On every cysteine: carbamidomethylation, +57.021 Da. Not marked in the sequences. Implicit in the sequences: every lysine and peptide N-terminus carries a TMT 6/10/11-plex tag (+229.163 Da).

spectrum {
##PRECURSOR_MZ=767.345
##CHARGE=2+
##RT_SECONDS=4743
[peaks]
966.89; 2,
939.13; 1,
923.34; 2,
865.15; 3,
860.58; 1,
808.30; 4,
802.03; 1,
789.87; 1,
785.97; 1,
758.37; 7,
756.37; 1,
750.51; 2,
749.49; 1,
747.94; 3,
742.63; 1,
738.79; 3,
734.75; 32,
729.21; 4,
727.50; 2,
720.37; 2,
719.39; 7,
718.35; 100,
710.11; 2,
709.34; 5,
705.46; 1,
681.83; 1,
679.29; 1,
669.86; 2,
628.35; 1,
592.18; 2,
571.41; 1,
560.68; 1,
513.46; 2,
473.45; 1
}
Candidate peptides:
#1 TLS(ph)DESLCSGR, 65%
#2 T(ph)LSDESLCSGR, 20%
Source protein: Signal-induced proliferation-associated 1-like protein 3 (Sipa1l3, G3X9J0)
Organism: Mus musculus
Assigned peaks, taking the likeliest candidate: b4-H3PO4 628.35, p-H3PO4^2 718.35, p-H2O^2 758.37, y7 808.30, y8 923.34

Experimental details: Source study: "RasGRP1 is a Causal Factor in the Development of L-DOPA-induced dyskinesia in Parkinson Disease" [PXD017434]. Sample source (organism): Mus musculus. The study asks how striatal RasGRP1 contributes to L-DOPA-induced dyskinesia in a 6-hydroxydopamine lesioned mouse model of Parkinson disease. Striatum from wild type and RasGRP1 knockout mice treated with L-DOPA was analysed by TMT-labelled phosphoproteomics, with both genotypes multiplexed in each plex. Conditions of this sample: material: striatum; treatment: L-DOPA; extract: phosphopeptide enrichment (Fe-NTA). Digestion: trypsin. Fragment spectra were generated by CID and measured on Orbitrap Fusion. Low-resolution MS/MS; allow 0.5 m/z on fragment masses.